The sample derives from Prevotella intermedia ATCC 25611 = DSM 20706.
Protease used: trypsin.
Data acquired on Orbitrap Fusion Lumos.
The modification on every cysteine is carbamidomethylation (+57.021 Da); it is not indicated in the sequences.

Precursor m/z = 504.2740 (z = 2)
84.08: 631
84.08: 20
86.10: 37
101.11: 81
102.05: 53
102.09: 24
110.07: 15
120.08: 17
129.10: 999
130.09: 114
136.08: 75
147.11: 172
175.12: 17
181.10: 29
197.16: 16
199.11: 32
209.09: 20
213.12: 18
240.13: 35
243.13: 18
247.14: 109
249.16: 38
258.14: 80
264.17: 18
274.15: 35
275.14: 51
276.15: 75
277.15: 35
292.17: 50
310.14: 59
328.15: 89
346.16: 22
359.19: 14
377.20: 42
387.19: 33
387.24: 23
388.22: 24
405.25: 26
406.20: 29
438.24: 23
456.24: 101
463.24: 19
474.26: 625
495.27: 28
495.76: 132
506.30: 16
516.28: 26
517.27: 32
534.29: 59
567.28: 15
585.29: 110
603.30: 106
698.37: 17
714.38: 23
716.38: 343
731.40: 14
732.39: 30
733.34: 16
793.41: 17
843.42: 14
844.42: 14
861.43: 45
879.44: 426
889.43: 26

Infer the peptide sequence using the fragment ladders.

Taking the precursor at m/z 504.2740 with its charge of 2+, we get a neutral mass of 1006.533 Da.

y ladder from the C-terminus, baseline water + proton = 19.018:
y1 147.11: +128.09 = K
y2 276.15: +129.04 = E
y3 377.20: +101.05 = T
y4 474.26: +97.06 = P
y5 603.30: +129.04 = E
y6 716.38: +113.08 = L/I
y7 879.44: +163.06 = Y
Beyond the last y ion, up to the whole peptide (MH+): 128.10 = K

The b ladder begins at 1.007 (a proton) and is read from the N-terminus:
b2 292.17: +291.16 = a gap that fits K + Y (order open)
b3 405.25: +113.08 = L/I
b4 534.29: +129.04 = E
b6 732.39: +198.10 = a gap that fits P + T (order open)
b7 861.43: +129.04 = E
Delta (MH+ - H2O - last b): 128.10 = K

So the match is KYLEPTEK, and its mass works out to 1006.534 Da. The ladders do not distinguish L from I.

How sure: high, 99%
Peak identities:
y1: 147.11
y2: 276.15
y3: 377.20
y4: 474.26
y5: 603.30
y6: 716.38
y7: 879.44
b2: 292.17
b3: 405.25
b4: 534.29
b6: 732.39
b7: 861.43
y1-H2O: 129.10
y1-NH3: 130.09
y2-H2O: 258.14
y3-H2O: 359.19
y4-H2O: 456.24
y5-H2O: 585.29
y6-H2O: 698.37
b2-H2O: 274.15
b2-NH3: 275.14
b3-H2O: 387.24
b3-NH3: 388.22
b4-H2O: 516.28
b4-NH3: 517.27
b6-H2O: 714.38
b7-H2O: 843.42
a1: 101.11
a2: 264.17
a4: 506.30
parent-H2O++: 495.27
parent-NH3++: 495.76
int(PT-H2O): 181.10
int(PT): 199.11
int(LE): 243.13
int(YL-CO): 249.16
int(YL): 277.15
int(EPT-H2O): 310.14
int(EPT): 328.15
int(YLE): 406.20
immonium K-NH3: 84.08
immonium L/I: 86.10
immonium E: 102.05
immonium Y: 136.08